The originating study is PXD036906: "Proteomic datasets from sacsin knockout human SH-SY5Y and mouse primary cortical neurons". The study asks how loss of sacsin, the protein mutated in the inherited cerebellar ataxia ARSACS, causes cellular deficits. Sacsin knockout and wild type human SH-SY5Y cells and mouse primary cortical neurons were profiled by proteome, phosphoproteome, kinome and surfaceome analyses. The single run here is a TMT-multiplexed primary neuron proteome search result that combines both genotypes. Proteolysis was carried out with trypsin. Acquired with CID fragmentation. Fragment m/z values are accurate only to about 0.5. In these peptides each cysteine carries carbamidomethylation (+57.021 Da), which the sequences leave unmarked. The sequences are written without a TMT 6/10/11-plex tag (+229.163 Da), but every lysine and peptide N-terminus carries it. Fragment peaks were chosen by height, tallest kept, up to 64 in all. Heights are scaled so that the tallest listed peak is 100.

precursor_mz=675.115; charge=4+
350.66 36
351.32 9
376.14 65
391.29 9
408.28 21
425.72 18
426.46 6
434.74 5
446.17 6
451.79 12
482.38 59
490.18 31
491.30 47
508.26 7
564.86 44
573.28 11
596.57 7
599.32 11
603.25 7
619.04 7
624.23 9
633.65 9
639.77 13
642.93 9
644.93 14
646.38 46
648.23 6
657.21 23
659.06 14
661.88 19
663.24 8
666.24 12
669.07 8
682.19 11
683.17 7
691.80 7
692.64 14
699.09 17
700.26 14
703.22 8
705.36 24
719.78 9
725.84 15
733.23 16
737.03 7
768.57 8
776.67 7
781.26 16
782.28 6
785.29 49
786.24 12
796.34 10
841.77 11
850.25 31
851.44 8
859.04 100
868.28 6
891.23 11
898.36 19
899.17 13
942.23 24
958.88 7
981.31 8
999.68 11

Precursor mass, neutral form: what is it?
Taking the proton mass 1.00728 off the m/z and then multiplying by 4 gives 2696.431 Da.

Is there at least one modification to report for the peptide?
The answer is no.

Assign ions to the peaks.
y1 at 376.14; y2 at 490.18; y3 at 603.25; y4(2+) at 350.66; y5(2+) at 408.28; y6(2+) at 451.79; y7(2+) at 508.26; y9(2+) at 661.88; y10(2+) at 705.36; y11(2+) at 785.29; y12(2+) at 859.04; y14(2+) at 958.88; b5 at 781.26; b6 at 868.28; b7 at 981.31; b7(2+) at 491.30; b8(2+) at 564.86; b9(2+) at 644.93; b12(2+) at 841.77; b13(2+) at 898.36; b14(2+) at 942.23; b4 or y4-18 at 682.19; b15(2+) or y15-18(2+) at 999.68; b5 isotope at 782.28

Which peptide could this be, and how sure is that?
ELPLVSLFCSCFLSDPLNK 99%

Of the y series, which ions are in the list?
y1, y2, y3, y4, y5, y6, y7, y9, y10, y11, y12 and y14.

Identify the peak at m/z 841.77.
m/z 841.77 is b12(2+): the first 12 residues (ELPLVSLFCSCF), charge 2+.

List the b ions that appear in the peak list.
b5, b6, b7, b8, b9, b12, b13 and b14.

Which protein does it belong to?
Stathmin-4 (Stmn4, P63042), residues 12 to 30.